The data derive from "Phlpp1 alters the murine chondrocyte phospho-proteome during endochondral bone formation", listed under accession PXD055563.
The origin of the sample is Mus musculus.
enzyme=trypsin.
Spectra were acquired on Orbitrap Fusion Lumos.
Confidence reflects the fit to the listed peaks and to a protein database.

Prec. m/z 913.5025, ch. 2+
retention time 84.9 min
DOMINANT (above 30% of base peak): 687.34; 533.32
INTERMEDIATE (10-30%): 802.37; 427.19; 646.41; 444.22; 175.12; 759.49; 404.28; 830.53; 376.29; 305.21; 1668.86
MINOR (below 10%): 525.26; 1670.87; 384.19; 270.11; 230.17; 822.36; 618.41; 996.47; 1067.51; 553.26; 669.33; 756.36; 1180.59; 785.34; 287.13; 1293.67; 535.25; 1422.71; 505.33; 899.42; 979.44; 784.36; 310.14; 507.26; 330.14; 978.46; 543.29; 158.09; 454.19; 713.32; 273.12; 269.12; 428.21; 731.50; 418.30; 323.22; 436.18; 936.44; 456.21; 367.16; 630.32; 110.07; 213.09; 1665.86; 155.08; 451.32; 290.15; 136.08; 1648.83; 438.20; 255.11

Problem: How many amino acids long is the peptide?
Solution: Residue count: 15.

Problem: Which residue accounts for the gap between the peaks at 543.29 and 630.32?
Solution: The two peaks differ by 87.03; this matches serine (S), residue mass 87.03.

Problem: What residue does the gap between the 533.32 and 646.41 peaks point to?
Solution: The spacing of 113.09 matches leucine or isoleucine (L/I), whose residue mass is 113.08.

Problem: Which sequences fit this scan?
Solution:
  (+304.21)-VEILAPPN(+0.98)GSVPGDR [very strong]

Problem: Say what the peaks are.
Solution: 175.12: y1+ +R, 290.15: y2+ +D, 444.22: y4+ +PG, 543.29: y5+ +V, 630.32: y6+ +S, 687.34: y7+ +G, 802.37: y8+ +N(+0.98), 899.42: y9+ +P, 996.47: y10+ +P, 1067.51: y11+ +A, 1180.59: y12+ +L, 1293.67: y13+ +I, 1422.71: y14+ +E, 404.28: b1+ +(+304.21)-V, 533.32: b2+ +E, 646.41: b3+ +I, 759.49: b4+ +L, 830.53: b5+ +A, 158.09: y1-NH3+, 273.12: y2-NH3+, 330.14: y3-NH3+, 427.19: y4-NH3+, 669.33: y7-H2O+, 784.36: y8-H2O+, 785.34: y8-NH3+, 978.46: y10-H2O+, 979.44: y10-NH3+, 376.29: a1+, 505.33: a2+, 618.41: a3+, 731.50: a4+, 155.08: PG internal, 213.09: PN(+0.98) internal, 270.11: PN(+0.98)G internal, 310.14: PPN(+0.98) internal, 367.16: PPN(+0.98)G internal, 454.19: PPN(+0.98)GS internal, 456.21: PN(+0.98)GSV internal, 553.26: PPN(+0.98)GSV internal, 305.21: whole tag

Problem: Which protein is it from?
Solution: Aminoacyl tRNA synthase complex-interacting multifunctional protein 1 (Aimp1, P31230), residues 234 to 248.

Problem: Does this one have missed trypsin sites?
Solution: Missed sites: 0.